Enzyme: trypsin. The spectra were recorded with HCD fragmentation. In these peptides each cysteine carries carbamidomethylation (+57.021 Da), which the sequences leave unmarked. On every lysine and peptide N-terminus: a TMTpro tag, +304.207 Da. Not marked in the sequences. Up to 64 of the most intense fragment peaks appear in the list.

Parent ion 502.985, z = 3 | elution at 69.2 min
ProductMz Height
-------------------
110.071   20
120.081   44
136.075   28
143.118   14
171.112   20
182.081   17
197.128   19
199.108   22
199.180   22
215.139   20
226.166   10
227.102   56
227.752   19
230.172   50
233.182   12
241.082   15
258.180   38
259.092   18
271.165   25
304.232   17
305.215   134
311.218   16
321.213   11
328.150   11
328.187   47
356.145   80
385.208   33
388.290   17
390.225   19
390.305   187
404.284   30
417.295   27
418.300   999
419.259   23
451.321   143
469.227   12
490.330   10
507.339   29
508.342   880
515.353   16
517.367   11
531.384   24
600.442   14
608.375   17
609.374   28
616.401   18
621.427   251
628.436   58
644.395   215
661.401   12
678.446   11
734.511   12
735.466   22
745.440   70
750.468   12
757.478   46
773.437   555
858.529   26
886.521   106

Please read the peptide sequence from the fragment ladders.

The precursor sits at m/z 502.985 with charge 3+, so the neutral mass is 1505.933 Da.

y-ion ladder, read starting at the C-terminus, from H2O plus a proton (19.018):
y1 451.321: +432.303 = K(+304.21)
y2 508.342: +57.021 = G
y3 621.427: +113.085 = L/I
y4 734.511: +113.084 = L/I
Last y -> MH+ (whole peptide): 772.43 = residues left unassigned

Stepping through the b ions from the N-terminus, beginning from a proton (1.007):
b1 418.300: +417.293 = L/I with the terminal +304.21
b2 515.353: +97.053 = P
b3 644.395: +129.042 = E
b4 773.437: +129.042 = E
b5 886.521: +113.084 = L/I
Final b -> MH+ less water: 602.41 = residues left unassigned

Peptide matched to the spectrum: IPEEILGK, computed mass 1505.931 Da. These steps cannot tell L from I.

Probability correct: 95%
Next best: LPIEELGK (prob. 5%)
Fragment annotation for the leading candidate:
m/z 143.118: internal LG-28
m/z 171.112: internal LG
m/z 199.108: internal PE-28
m/z 226.166: y1^2
m/z 227.102: internal PE
m/z 241.082: internal EE-18
m/z 259.092: internal EE
m/z 305.215: whole tag
m/z 311.218: y3^2
m/z 356.145: internal PEE
m/z 390.305: a1
m/z 418.300: b1
m/z 451.321: y1
m/z 469.227: internal PEEI
m/z 490.330: y2-18
m/z 508.342: y2
m/z 515.353: b2
m/z 616.401: a3
m/z 621.427: y3
m/z 644.395: b3
m/z 734.511: y4
m/z 745.440: a4
m/z 773.437: b4
m/z 858.529: a5
m/z 886.521: b5